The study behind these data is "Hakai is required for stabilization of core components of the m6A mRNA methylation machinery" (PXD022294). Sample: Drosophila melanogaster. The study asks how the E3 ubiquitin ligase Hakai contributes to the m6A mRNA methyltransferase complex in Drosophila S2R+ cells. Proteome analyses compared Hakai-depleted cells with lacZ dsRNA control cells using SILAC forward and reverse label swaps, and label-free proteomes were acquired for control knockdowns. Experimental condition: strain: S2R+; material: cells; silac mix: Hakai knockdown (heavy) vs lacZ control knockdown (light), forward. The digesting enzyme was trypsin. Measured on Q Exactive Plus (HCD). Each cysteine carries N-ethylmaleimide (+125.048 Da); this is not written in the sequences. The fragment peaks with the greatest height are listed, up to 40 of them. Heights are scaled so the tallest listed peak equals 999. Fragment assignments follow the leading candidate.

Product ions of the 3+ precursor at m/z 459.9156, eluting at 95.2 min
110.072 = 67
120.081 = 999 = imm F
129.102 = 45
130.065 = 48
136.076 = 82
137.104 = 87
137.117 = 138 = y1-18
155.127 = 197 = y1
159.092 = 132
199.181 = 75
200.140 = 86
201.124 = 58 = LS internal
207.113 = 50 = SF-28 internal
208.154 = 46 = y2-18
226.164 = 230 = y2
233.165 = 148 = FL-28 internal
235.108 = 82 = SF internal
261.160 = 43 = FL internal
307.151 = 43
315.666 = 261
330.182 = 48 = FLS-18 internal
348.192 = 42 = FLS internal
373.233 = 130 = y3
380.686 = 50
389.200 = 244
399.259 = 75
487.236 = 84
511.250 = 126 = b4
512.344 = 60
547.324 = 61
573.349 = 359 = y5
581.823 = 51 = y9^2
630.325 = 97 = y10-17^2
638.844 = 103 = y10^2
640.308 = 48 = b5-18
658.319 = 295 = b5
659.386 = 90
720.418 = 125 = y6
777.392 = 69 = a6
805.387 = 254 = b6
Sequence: TNR(+10)EFFLSFAK(+8)
Confidence: 99%
Competing matches: none
Formula: C52[13C]12H94N10[15N]6O17 | Error: +3.1 ppm | Matched intensity: 70% | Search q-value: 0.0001 | Precursor neutral mass: 1376.725 Da | Residues whose order the peaks leave open: R3-E4, L7-S8